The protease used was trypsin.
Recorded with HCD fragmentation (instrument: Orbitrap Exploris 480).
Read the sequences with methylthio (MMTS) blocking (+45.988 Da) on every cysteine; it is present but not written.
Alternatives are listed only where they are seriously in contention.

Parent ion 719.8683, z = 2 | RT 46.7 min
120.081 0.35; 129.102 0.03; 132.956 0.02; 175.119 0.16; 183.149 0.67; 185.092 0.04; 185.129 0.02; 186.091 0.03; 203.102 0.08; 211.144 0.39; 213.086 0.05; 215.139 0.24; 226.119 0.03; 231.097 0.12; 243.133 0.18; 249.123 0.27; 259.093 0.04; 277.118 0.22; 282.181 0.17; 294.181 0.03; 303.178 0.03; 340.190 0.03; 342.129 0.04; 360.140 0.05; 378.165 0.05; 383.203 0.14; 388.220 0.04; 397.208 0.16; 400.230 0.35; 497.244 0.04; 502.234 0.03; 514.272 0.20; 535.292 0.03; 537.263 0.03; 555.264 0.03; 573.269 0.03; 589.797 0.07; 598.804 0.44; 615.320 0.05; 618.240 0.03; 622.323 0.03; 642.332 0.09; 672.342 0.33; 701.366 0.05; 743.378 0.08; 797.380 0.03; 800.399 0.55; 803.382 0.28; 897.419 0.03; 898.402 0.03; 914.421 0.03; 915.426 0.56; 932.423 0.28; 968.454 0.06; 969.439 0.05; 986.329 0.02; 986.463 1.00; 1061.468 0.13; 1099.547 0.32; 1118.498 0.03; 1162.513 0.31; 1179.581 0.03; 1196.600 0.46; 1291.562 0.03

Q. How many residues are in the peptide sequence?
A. The peptide has 13 residues.

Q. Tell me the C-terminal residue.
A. R, that is, arginine.

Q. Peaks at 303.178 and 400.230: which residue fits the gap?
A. They sit 97.052 apart, and that matches proline (P) (residue mass 97.053).

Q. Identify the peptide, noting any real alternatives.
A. LEPLADGTQNPQR
Est. probability: 99%

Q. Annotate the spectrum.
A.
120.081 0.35 unassigned; 129.102 0.03 unassigned; 132.956 0.02 unassigned; 175.119 0.16 y1; 183.149 0.67 int(PL-CO); 185.092 0.04 unassigned; 185.129 0.02 int(LA); 186.091 0.03 unassigned; 203.102 0.08 unassigned; 211.144 0.39 int(PL); 213.086 0.05 unassigned; 215.139 0.24 a2; 226.119 0.03 int(PQ); 231.097 0.12 unassigned; 243.133 0.18 b2; 249.123 0.27 unassigned; 259.093 0.04 unassigned; 277.118 0.22 unassigned; 282.181 0.17 int(PLA); 294.181 0.03 unassigned; 303.178 0.03 y2; 340.190 0.03 b3; 342.129 0.04 unassigned; 360.140 0.05 unassigned; 378.165 0.05 unassigned; 383.203 0.14 y3-NH3; 388.220 0.04 unassigned; 397.208 0.16 int(PLAD); 400.230 0.35 y3; 497.244 0.04 y4-NH3; 502.234 0.03 unassigned; 514.272 0.20 y4; 535.292 0.03 unassigned; 537.263 0.03 unassigned; 555.264 0.03 unassigned; 573.269 0.03 unassigned; 589.797 0.07 y11-H2O(2+); 598.804 0.44 y11(2+); 615.320 0.05 unassigned; 618.240 0.03 unassigned; 622.323 0.03 unassigned; 642.332 0.09 y5; 672.342 0.33 unassigned; 701.366 0.05 unassigned; 743.378 0.08 y6; 797.380 0.03 unassigned; 800.399 0.55 y7; 803.382 0.28 unassigned; 897.419 0.03 y8-H2O; 898.402 0.03 y8-NH3; 914.421 0.03 unassigned; 915.426 0.56 y8; 932.423 0.28 unassigned; 968.454 0.06 y9-H2O; 969.439 0.05 y9-NH3; 986.329 0.02 unassigned; 986.463 1.00 y9; 1061.468 0.13 unassigned; 1099.547 0.32 y10; 1118.498 0.03 unassigned; 1162.513 0.31 unassigned; 1179.581 0.03 y11-NH3; 1196.600 0.46 y11; 1291.562 0.03 unassigned

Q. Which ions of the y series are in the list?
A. y1, y2, y3, y4, y5, y6, y7, y8, y9, y10 and y11.

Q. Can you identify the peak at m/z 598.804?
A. m/z 598.804 is identified as y11(2+), representing the last 11 residues (PLADGTQNPQR), charge 2+.

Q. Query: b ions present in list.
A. b2 and b3.